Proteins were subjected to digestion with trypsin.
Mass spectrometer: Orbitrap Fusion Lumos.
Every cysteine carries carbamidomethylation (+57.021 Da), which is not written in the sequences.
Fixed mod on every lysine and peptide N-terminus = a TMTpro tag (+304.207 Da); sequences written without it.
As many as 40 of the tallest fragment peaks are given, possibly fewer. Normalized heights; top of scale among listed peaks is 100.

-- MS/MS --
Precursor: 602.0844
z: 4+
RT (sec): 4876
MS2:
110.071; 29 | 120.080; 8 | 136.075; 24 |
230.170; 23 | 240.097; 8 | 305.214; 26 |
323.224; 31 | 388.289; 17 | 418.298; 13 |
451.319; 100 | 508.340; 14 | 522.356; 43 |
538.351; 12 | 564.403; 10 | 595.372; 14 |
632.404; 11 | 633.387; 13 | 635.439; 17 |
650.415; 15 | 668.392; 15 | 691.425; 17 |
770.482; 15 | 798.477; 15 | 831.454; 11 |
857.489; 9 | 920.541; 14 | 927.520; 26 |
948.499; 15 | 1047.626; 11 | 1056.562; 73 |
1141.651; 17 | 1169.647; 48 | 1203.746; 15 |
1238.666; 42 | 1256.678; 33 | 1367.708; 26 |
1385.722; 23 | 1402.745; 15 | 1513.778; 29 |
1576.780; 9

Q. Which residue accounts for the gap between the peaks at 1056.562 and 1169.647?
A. Gap 113.085: leucine or isoleucine (L/I), residue mass 113.084.

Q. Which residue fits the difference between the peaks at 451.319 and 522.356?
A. Gap of 71.037 observed, consistent with residue mass 71.037 for alanine (A).

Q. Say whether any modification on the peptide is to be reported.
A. Nope.

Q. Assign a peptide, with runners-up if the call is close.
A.
#1 HATALEELSEQLEQAK | near certain, 99%

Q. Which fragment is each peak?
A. 110.071 is imm(H); 305.214 is intact tag; 451.319 is y1; 522.356 is y2; 632.404 is y3-H2O; 633.387 is y3-NH3; 650.415 is y3; 770.482 is a5; 798.477 is b5; 927.520 is b6; 1056.562 is b7; 1141.651 is a8; 1169.647 is b8; 1238.666 is b9-H2O; 1256.678 is b9; 1367.708 is b10-H2O; 1385.722 is b10; 1513.778 is b11